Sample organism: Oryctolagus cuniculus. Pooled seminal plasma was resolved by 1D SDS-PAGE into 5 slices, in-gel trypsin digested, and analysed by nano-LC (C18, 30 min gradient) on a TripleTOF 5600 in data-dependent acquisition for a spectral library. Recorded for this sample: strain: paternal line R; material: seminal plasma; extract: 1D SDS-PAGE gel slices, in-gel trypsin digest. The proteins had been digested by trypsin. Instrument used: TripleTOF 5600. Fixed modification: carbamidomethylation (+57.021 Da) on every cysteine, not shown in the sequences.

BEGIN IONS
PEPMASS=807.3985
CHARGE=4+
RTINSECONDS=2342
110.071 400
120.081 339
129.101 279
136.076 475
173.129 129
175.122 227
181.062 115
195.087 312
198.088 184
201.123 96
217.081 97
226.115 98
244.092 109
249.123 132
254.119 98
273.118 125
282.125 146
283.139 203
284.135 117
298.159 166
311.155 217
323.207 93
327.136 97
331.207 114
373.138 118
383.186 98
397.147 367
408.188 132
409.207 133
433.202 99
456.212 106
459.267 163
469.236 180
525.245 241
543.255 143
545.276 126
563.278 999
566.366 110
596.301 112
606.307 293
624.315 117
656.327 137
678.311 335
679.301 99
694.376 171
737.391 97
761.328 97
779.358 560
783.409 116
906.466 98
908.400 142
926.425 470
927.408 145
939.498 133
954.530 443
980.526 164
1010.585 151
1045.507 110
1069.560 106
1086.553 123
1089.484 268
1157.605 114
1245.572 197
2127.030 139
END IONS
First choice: HGSDKVLSEFPGNRVTSVAGVYFTDSSVDR
P(correct): 90%
Runners-up: none
Calculated mass: 3225.5691 Da
Error: -1.3 ppm
Bonds covered: 14 of 29
Protein match: TRPM8 channel-associated factor 3 (LOC100358868, G1SF28)
Location: 162-191
Protein's organism: Oryctolagus cuniculus
Measured neutral mass: 3225.565 Da
Residues whose order the peaks leave open: H1-G2, S8-F10, P11-S17, V18-A19, G20-V21, S26-R30
Assignments: 110.071 = immonium H | 120.081 = immonium F | 136.076 = immonium Y | 173.129 = int LS-CO | 195.087 = b2 | 201.123 = int LS | 217.081 = int SE | 249.123 = int FT | 254.119 = b5-H2O^2+ | 273.118 = y2-NH3 | 282.125 = b3 | 397.147 = b4 | 525.245 = b5 | 545.276 = y5-H2O | 563.278 = y5 | 606.307 = b6-H2O | 624.315 = b6 | 678.311 = y6 | 737.391 = b7 | 761.328 = y7-H2O | 779.358 = y7 | 906.466 = b17^2+ | 908.400 = y8-H2O | 926.425 = y8 | 1069.560 = b21^2+ | 1089.484 = y9 | 1245.572 = y11 | 2127.030 = y20